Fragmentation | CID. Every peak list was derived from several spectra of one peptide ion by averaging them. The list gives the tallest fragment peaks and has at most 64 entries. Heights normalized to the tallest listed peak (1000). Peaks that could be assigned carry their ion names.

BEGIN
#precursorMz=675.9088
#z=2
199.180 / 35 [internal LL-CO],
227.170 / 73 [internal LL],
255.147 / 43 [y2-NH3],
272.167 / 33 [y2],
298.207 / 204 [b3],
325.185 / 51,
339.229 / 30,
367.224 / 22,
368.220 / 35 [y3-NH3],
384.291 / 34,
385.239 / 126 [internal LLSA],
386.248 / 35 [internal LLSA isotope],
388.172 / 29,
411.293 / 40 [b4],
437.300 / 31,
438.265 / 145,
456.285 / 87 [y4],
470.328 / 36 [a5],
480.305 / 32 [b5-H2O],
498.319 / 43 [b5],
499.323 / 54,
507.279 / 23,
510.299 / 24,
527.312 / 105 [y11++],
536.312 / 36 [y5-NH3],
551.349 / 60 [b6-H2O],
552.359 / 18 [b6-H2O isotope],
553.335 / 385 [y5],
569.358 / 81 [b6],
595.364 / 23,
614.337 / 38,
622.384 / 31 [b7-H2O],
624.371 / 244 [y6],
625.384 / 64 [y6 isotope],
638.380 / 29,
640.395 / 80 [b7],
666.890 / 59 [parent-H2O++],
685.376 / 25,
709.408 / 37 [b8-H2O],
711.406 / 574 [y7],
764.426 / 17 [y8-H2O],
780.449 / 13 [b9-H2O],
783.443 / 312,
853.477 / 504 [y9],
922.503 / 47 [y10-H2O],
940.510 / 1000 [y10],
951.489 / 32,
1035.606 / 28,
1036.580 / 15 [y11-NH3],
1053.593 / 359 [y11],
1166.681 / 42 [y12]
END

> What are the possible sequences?
ALLLSAASAPALPR
Posterior probability: 99%

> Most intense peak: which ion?
The identity of the m/z 940.510 peak is y10: the last 10 residues (SAASAPALPR), charge 1+.

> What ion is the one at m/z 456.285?
Identity of m/z 456.285: y4 - the last 4 residues (ALPR), charge 1+.